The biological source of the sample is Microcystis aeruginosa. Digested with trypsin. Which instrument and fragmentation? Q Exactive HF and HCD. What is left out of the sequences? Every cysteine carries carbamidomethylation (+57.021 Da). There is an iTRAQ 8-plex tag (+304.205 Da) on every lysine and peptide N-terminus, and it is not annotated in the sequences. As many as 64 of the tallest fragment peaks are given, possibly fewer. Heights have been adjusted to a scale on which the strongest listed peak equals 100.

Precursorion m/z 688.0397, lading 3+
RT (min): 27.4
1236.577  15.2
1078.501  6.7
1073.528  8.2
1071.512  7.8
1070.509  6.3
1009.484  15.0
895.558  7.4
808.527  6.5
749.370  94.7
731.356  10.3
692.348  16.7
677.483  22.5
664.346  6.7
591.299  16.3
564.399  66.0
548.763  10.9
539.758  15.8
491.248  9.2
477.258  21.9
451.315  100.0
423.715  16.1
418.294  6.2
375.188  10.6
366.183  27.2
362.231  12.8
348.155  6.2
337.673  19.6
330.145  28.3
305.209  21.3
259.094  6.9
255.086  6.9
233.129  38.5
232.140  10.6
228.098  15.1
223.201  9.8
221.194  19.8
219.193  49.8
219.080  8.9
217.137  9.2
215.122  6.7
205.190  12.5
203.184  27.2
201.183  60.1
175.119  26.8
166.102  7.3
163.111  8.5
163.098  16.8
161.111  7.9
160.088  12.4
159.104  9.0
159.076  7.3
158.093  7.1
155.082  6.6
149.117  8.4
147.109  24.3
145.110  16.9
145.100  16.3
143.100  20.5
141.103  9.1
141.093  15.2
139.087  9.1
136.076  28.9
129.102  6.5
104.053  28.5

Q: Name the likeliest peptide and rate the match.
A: GDNTGPYSASMILK (99%)

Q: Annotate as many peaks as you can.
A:
* 104.053 = M immonium
* 136.076 = Y immonium
* 305.209 = intact tag
* 330.145 = internal PYS-H2O
* 348.155 = internal PYS
* 362.231 = b1
* 451.315 = y1
* 477.258 = b2
* 564.399 = y2
* 591.299 = b3
* 677.483 = y3
* 692.348 = b4
* 731.356 = b5-H2O
* 749.370 = b5
* 808.527 = y4
* 895.558 = y5
* 1009.484 = b7
* 1078.501 = b8-H2O
* 1236.577 = b10-H2O

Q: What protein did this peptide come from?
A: Cyanophycin synthetase (cphA, B0JJC6), residues 535 to 548.

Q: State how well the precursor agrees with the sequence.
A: The m/z calculates to 688.0415, so the error is -2.6 ppm.